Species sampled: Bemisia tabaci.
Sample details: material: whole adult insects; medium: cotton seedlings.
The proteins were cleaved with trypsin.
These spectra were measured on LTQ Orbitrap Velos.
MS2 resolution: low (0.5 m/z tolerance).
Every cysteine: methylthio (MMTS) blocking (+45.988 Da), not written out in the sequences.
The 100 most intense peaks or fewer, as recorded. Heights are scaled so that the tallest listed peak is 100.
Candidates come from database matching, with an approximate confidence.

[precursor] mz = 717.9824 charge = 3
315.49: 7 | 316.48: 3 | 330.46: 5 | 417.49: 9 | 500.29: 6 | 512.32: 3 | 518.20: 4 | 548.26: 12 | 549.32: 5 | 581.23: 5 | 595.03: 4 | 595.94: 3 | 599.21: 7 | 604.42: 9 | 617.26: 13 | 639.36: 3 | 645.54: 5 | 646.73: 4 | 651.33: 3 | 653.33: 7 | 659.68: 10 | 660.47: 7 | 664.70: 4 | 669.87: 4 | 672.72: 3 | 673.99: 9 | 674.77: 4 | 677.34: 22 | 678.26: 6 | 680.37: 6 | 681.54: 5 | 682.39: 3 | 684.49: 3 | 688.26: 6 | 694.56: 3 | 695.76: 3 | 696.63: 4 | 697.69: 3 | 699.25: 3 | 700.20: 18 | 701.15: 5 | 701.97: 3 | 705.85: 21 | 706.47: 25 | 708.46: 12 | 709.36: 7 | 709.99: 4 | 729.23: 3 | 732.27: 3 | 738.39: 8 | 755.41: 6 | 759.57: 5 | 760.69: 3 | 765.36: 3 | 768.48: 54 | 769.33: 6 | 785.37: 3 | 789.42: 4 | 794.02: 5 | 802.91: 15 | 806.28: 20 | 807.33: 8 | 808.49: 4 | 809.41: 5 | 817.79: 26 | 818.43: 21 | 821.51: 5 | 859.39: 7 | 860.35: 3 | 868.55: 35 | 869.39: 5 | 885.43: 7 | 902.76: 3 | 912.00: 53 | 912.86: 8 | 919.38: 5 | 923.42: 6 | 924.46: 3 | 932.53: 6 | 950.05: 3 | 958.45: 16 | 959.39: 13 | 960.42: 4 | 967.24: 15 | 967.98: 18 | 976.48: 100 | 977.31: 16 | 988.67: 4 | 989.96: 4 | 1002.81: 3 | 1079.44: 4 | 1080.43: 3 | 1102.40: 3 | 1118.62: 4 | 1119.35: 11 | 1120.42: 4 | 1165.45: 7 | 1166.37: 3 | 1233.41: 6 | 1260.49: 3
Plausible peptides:
  AEESTVDDEKELEEMQNR | almost certain, 99%
Mods: none | Elemental formula: C85H138N24O39S | Theoretical neutral mass: 2150.9274 Da | Precursor error: -0.9 ppm | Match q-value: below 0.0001 | Source protein: Charged multivesicular body protein 3 (BEMITA_LOCUS13710, A0A9P0F7D9) | Position in protein: 198-215 | Species: Bemisia tabaci | Neutral mass: 2150.925 Da
Peak annotations:
417.49  y3+ or b4+
518.20  b5+
548.26  y4+
549.32  y4+ isotope
617.26  b6+ or b11++
673.99  b12++
677.34  y5+
678.26  y5+ isotope
732.27  b7+
768.48  y12++
802.91  b14++
806.28  y6+
807.33  y6+ isotope
817.79  y13++
868.55  y14++ or b15++
912.00  y15++
919.38  y7+
958.45  b9-H2O+
976.48  y16++ or b9+
1233.41  b11+